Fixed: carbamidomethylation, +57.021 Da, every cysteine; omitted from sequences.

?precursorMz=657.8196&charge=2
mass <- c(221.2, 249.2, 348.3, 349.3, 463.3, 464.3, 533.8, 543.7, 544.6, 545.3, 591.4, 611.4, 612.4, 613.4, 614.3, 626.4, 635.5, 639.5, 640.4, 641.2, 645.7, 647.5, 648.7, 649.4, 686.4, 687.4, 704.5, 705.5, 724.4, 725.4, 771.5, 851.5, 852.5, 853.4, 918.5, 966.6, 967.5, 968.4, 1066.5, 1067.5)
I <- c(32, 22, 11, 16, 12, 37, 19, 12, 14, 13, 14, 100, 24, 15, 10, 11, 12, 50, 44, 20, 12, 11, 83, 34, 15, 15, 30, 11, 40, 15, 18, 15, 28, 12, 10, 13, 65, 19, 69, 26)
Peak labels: 349.3 -> y3 +SSR | 464.3 -> y4 +D | 611.4 -> y5 +F | 724.4 -> y6 +I | 852.5 -> y7 +Q | 967.5 -> y8 +D | 1066.5 -> y9 +V | 533.8 -> y9(2+) | 249.2 -> b2 +TF | 348.3 -> b3 +V | 463.3 -> b4 +D | 591.4 -> b5 +Q | 704.5 -> b6 +I | 851.5 -> b7 +F | 966.6 -> b8 +D | 686.4 -> b6-18 | 221.2 -> a2 | 648.7 -> precursor-18(2+) | 612.4 -> y5 13C | 705.5 -> b6 13C | 725.4 -> y6 13C | 853.4 -> y7 13C | 968.4 -> y8 13C | 1067.5 -> y9 13C
Likeliest peptide: TFVDQIFDSSR (confidence 0.99)
PTMs: none
Molecular formula: C58H87N15O20
Mass error: -0.4 ppm
Explained intensity: 71%
Measured neutral mass: 1313.625 Da

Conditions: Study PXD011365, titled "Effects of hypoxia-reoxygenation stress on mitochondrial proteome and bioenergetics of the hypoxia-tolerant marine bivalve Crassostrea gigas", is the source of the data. organism=Magallana gigas. Digestion was done with trypsin. Fragment tolerance: 0.5 m/z.